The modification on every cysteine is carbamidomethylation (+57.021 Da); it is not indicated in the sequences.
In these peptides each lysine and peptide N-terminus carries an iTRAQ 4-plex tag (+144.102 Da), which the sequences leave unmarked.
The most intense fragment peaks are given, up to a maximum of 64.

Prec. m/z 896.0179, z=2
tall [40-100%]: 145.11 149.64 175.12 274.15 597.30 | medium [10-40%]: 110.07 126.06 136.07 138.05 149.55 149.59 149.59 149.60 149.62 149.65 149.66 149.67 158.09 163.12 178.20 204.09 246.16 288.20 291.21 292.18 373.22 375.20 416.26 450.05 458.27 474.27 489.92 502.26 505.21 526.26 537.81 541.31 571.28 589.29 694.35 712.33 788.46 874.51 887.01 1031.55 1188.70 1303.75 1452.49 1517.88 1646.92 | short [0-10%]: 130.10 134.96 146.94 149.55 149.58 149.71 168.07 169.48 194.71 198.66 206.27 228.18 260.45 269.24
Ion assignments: y1 (175.12); y2 (288.20); y3 (416.26); y7 (788.46); y9 (1031.55); y10 (1303.75); y12 (1517.88); b1 (274.15); b2 (375.20); b7^2 (537.81); y1-NH3 (158.09); a1 (246.16); prec-H2O^2 (887.01); cleaved tag (145.11)
ID: ETLKNEALSTQLR, 99%
Elemental formula: C71[13C]6H135N21[15N]2O25
Theoretical neutral mass: 1790.0141 Da
Mass error: +4.0 ppm
Share of listed intensity explained: 33%
Organism: Mus musculus

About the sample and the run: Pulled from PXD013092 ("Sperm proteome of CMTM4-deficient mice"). The sample was obtained from Mus musculus. Sample conditions: material: sperm; itraq mix: Cmtm4 knockout and wild type. Peptides were produced with trypsin as the protease. What were the spectra measured on? Q Exactive.